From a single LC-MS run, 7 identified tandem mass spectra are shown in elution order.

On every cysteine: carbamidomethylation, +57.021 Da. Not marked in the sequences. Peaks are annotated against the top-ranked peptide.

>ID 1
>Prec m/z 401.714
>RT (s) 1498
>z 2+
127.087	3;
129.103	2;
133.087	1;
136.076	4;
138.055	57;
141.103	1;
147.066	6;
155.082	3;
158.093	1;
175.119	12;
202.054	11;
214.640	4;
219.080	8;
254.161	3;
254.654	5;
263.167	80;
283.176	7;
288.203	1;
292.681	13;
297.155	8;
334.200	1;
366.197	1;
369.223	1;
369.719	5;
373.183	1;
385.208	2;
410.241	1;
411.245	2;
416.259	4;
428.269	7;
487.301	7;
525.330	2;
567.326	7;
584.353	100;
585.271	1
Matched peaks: 175.119 = y1 +R | 288.203 = y2 +L | 416.259 = y3 +Q | 487.301 = y4 +A | 584.353 = y5 +P | 292.681 = y5++ | 366.197 = y6++ +M[+15.9949] | 219.080 = b2 +AM[+15.9949] | 158.093 = y1-NH3 | 567.326 = y5-NH3 | 334.200 = y6-CH4SO++ | 155.082 = b2-CH4SO | 369.719 = parent-CH4SO++ | 297.155 = int PAQ | 410.241 = int PAQL
Suggested sequence: AM[+15.9949]PAQLR - firm
Molecular formula: C33H59N11O10S; Backbone bonds with an ion: 6 of 6; Protein: Non-structural maintenance of chromosomes element 4 homolog A (NSMCE4A, Q9NXX6)

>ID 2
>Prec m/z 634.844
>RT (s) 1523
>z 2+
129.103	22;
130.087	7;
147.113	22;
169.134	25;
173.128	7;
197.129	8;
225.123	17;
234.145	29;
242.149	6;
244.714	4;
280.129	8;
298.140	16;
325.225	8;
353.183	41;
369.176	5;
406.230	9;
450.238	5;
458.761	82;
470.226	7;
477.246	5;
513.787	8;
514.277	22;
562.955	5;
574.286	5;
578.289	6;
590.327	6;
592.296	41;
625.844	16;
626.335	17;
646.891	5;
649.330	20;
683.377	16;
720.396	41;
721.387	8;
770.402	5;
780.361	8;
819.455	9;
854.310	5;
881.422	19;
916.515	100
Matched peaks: 147.113 = y1 +K | 234.145 = y2 +S | 406.230 = y4 +TA | 592.296 = y6 +GE | 720.396 = y7 +K | 819.455 = y8 +V | 916.515 = y9 +P | 458.761 = y9++ | 225.123 = b2 +[-17.0265]-QL | 353.183 = b3 +Q | 450.238 = b4 +P | 129.103 = y1-H2O | 130.087 = y1-NH3 | 574.286 = y6-H2O | 513.787 = y10-H2O++ | 514.277 = y10-NH3++ | 197.129 = a2 | 625.844 = parent-H2O++ | 626.335 = parent-NH3++ | 242.149 = int LQ | 325.225 = int PVK
Suggested sequence: [-17.0265]-QLQPVKGETASK - firm
Molecular formula: C55H93N15O19; Backbone bonds with an ion: 8 of 11; Protein: Protein TASOR 2 (TASOR2, Q5VWN6)

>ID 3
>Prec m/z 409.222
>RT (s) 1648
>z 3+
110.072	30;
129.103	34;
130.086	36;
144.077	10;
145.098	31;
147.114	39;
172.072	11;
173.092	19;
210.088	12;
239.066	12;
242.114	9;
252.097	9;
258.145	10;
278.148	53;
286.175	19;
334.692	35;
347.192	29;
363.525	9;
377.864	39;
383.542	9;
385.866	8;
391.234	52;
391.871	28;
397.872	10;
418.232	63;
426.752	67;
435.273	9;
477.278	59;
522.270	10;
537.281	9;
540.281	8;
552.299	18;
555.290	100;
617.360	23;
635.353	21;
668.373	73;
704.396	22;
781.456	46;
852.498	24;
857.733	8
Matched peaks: 147.114 = y1 +K | 347.192 = y3 +AE | 418.232 = y4 +A | 555.290 = y5 +H | 278.148 = y5++ | 668.373 = y6 +I | 334.692 = y6++ | 781.456 = y7 +L | 391.234 = y7++ | 852.498 = y8 +A | 426.752 = y8++ | 477.278 = y9++ +T | 172.072 = b2 +NG | 540.281 = b11++ | 129.103 = y1-H2O | 130.086 = y1-NH3 | 258.145 = y2-H2O | 537.281 = y5-H2O | 144.077 = a2 | 145.098 = int TA-CO | 173.092 = int TA | 286.175 = int TAL | 435.273 = int ALIH | 110.072 = immonium H
Suggested sequence: NGTTALIHAAEK - firm
Molecular formula: C52H88N16O18; Backbone bonds with an ion: 9 of 11; Protein: M-phase phosphoprotein 8 (MPHOSPH8, Q99549)

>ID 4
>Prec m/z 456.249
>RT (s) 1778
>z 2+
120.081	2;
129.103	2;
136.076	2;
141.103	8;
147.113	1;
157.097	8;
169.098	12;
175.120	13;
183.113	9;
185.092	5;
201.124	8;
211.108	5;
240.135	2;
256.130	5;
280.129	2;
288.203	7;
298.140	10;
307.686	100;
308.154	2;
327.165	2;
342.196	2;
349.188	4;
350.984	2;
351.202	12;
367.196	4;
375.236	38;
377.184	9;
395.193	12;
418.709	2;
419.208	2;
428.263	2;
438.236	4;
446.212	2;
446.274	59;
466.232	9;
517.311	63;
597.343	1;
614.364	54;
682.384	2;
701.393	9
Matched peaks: 175.120 = y1 +R | 288.203 = y2 +L | 375.236 = y3 +S | 446.274 = y4 +A | 517.311 = y5 +A | 614.364 = y6 +P | 307.686 = y6++ | 701.393 = y7 +S | 351.202 = y7++ | 211.108 = b2 +[-17.0265]-QV | 298.140 = b3 +S | 395.193 = b4 +P | 466.232 = b5 +A | 428.263 = y4-H2O | 597.343 = y6-NH3 | 342.196 = y7-H2O++ | 280.129 = b3-H2O | 377.184 = b4-H2O | 183.113 = a2 | 367.196 = a4 | 438.236 = a5 | 141.103 = int PA-CO | 157.097 = int SP-CO | 169.098 = int PA | 185.092 = int SP | 201.124 = int SL | 240.135 = int PAA | 256.130 = int SPA | 327.165 = int SPAA
Suggested sequence: [-17.0265]-QVSPAASLR - firm
Molecular formula: C39H66N12O13; Backbone bonds with an ion: 7 of 8; Protein: Protein TASOR 2 (TASOR2, Q5VWN6)

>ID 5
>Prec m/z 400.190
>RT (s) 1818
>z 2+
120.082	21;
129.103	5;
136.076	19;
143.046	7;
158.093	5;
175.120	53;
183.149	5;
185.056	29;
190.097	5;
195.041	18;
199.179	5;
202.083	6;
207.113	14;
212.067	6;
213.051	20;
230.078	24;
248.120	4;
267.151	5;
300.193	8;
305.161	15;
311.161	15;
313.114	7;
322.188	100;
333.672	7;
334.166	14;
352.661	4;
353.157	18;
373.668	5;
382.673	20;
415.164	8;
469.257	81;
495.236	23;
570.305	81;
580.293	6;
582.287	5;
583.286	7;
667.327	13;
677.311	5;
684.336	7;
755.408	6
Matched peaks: 175.120 = y1 +R | 322.188 = y2 +F | 469.257 = y3 +F | 570.305 = y4 +T | 230.078 = b2 +DN | 158.093 = y1-NH3 | 305.161 = y2-NH3 | 667.327 = y5-NH3 | 333.672 = y5-H2O++ | 334.166 = y5-NH3++ | 212.067 = b2-H2O | 213.051 = b2-NH3 | 313.114 = b3-H2O | 202.083 = a2 | 120.082 = immonium F
Suggested sequence: DNTFFR - firm
Molecular formula: C36H50N10O11; Backbone bonds with an ion: 4 of 5; Protein: Periphilin-1 (PPHLN1, Q8NEY8)

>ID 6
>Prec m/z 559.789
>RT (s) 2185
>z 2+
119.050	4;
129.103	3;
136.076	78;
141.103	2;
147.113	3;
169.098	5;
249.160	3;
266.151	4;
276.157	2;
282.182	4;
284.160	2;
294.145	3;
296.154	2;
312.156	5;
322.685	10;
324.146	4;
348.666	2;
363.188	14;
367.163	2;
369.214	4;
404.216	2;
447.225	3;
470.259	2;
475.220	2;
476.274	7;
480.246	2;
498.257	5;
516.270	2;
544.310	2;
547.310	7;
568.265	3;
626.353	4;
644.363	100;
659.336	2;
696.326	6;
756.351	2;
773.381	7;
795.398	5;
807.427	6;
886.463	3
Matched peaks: 147.113 = y1 +K | 276.157 = y2 +E | 363.188 = y3 +S | 476.274 = y4 +L | 547.310 = y5 +A | 644.363 = y6 +P | 322.685 = y6++ | 807.427 = y7 +Y | 404.216 = y7++ | 312.156 = b3 +[-17.0265]-QSL | 475.220 = b4 +Y | 129.103 = y1-H2O | 626.353 = y6-H2O | 294.145 = b3-H2O | 284.160 = a3 | 447.225 = a4 | 141.103 = int PA-CO | 169.098 = int PA | 282.182 = int PAL | 369.214 = int PALS | 498.257 = int PALSE | 136.076 = immonium Y
Suggested sequence: [-17.0265]-QSLYPALSEK - firm
Molecular formula: C51H79N11O17; Backbone bonds with an ion: 7 of 9; Protein: Zinc finger protein 597 (ZNF597, Q96LX8)

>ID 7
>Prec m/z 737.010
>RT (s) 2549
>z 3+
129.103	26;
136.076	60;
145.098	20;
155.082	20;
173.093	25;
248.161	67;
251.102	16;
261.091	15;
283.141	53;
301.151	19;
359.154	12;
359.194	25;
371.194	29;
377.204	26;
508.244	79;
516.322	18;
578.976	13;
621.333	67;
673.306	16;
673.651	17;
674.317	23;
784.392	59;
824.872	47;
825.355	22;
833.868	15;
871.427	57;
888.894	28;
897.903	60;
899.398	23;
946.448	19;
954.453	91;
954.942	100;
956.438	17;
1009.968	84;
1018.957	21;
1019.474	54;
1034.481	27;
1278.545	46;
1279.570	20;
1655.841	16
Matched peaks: 248.161 = y2 +TK | 377.204 = y3 +E | 508.244 = y4 +M | 621.333 = y5 +I | 784.392 = y6 +Y | 871.427 = y7 +S | 1034.481 = y8 +Y | 897.903 = y14++ | 954.453 = y15++ +L | 173.093 = b2 +AT | 301.151 = b3 +Q | 129.103 = y1-H2O | 359.194 = y3-H2O | 824.872 = y13-NH3++ | 888.894 = y14-H2O++ | 1009.968 = y16-NH3++ | 155.082 = b2-H2O | 283.141 = b3-H2O | 145.098 = a2 | 251.102 = int YS | 261.091 = int ME | 371.194 = int QLE | 136.076 = immonium Y
Suggested sequence: ATQLEQMKEDYSYIMETK as its M+1 isotope - good
Molecular formula: C95H150N22O34S2; Backbone bonds with an ion: 10 of 17; Protein: Structural maintenance of chromosomes protein 6 (SMC6, Q96SB8)

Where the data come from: This one is from Homo sapiens. The sample was digested using trypsin. The peptide ions were fragmented by HCD.